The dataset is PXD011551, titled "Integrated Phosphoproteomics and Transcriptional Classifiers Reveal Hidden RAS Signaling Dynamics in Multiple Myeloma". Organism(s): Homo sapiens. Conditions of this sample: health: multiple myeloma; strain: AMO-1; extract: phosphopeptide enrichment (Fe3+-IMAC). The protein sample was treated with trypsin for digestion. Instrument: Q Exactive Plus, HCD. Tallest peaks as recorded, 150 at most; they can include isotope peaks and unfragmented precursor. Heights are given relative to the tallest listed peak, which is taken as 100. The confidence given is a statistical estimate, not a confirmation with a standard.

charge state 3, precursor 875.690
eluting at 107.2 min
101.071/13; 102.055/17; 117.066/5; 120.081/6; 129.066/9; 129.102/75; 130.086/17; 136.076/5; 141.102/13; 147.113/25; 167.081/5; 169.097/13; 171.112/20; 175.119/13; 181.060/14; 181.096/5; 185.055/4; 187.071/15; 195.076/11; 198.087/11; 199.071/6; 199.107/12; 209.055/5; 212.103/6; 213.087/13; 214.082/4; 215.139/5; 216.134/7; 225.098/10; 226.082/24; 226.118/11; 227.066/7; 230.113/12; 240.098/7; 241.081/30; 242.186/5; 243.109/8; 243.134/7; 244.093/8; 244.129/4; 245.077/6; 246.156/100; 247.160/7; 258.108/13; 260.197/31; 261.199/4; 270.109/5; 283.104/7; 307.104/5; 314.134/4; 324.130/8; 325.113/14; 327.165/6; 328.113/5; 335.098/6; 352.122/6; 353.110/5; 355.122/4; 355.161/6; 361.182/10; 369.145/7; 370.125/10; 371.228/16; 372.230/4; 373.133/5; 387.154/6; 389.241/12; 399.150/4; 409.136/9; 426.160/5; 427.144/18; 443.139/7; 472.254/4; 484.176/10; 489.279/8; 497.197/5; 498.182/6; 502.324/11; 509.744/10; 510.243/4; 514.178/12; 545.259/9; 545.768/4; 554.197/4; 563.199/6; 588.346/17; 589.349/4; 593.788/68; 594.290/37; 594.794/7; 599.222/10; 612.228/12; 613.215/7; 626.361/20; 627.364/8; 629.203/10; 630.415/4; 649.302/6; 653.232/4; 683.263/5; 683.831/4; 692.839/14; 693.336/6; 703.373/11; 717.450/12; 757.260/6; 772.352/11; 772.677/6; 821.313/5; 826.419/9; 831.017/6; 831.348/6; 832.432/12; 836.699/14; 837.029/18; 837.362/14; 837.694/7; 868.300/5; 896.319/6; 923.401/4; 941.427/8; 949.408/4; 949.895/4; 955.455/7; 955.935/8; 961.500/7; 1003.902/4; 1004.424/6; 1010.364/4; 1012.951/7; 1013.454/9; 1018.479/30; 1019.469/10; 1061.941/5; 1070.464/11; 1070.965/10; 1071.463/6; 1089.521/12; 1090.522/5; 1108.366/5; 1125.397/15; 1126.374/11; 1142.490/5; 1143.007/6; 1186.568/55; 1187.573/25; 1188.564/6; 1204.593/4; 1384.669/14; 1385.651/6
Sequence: QEEGADAS(+79.97)EEDPTPAGEEDVKDAR (99%)
Modifications: phosphorylation on S8
Molecular formula: C101H158N29O51P
Backbone bonds with an ion: 12 of 23
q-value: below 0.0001
Source protein: Glutamate-rich protein 1 (ERICH1, Q86X53)
Precursor neutral mass: 2624.048 Da
Stretches of unproven order: Q1-E2, G4-D11, P12-T13, G16-E18
Identified fragments: 101.071 (a1); 102.055 (E immonium); 129.066 (internal GA); 141.102 (internal PA-CO); 169.097 (internal PA); 171.112 (internal PT-CO); 175.119 (y1); 181.096 (y3^2+); 187.071 (internal EG); 199.107 (internal PT); 213.087 (internal DP); 216.134 (internal KD-CO); 226.118 (internal PAG); 227.066 (internal ED-H2O); 230.113 (a2); 240.098 (b2-H2O); 241.081 (b2-NH3); 244.093 (internal GAD); 244.129 (internal KD); 245.077 (internal ED); 246.156 (y2); 247.160 (y2 13C); 258.108 (b2); 314.134 (internal DPT); 327.165 (internal TPAG); 355.161 (internal PAGE); 361.182 (y3); 370.125 (b3-NH3); 373.133 (internal EGAD); 387.154 (b3); 426.160 (b4-H2O); 427.144 (b4-NH3); 472.254 (y4-NH3); 489.279 (y4); 497.197 (b5-H2O); 498.182 (b5-NH3); 509.744 (y9^2+); 510.243 (y9^2+ 13C); 545.259 (y10^2+); 588.346 (y5); 589.349 (y5 13C); 593.788 (y11^2+); 594.290 (y11^2+ 13C); 594.794 (y11^2+ 13C2); 612.228 (b6-H2O); 613.215 (b6-NH3); 683.263 (b7-H2O); 683.831 (y13-H2O^2+); 692.839 (y13^2+); 693.336 (y13^2+ 13C); 703.373 (y6); 1018.479 (y9); 1089.521 (y10); 1090.522 (y10 13C); 1186.568 (y11); 1187.573 (y11 13C); 1384.669 (y13)